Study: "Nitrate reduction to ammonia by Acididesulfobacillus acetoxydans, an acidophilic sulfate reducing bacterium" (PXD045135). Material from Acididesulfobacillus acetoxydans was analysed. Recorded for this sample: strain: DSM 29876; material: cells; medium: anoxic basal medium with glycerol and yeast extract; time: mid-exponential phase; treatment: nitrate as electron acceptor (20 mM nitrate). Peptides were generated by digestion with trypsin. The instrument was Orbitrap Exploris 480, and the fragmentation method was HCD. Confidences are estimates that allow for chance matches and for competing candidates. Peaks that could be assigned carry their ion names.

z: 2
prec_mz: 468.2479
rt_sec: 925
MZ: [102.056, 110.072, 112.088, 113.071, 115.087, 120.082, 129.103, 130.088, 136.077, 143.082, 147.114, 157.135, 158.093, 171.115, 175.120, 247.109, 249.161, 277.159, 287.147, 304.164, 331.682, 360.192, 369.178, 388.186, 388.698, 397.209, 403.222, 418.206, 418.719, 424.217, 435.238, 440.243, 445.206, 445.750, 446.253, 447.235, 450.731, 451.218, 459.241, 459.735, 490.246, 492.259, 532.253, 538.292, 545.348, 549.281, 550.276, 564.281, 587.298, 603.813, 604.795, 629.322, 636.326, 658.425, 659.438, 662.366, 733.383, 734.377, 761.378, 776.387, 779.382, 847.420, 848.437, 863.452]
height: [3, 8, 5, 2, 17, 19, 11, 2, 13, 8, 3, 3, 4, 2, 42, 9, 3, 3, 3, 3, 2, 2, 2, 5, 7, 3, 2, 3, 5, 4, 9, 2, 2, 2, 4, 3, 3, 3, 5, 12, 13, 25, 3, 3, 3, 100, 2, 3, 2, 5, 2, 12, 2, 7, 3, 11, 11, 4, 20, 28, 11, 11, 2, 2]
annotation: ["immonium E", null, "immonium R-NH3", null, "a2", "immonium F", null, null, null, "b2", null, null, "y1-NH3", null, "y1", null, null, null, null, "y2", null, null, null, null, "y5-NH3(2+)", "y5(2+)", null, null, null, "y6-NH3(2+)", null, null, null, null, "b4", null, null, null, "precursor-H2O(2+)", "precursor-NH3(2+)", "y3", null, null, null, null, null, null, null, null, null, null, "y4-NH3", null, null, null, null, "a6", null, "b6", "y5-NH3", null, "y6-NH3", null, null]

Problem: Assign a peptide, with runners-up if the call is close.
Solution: AAFRWER
Estimated confidence: 85%
Other candidates: anything else [15%]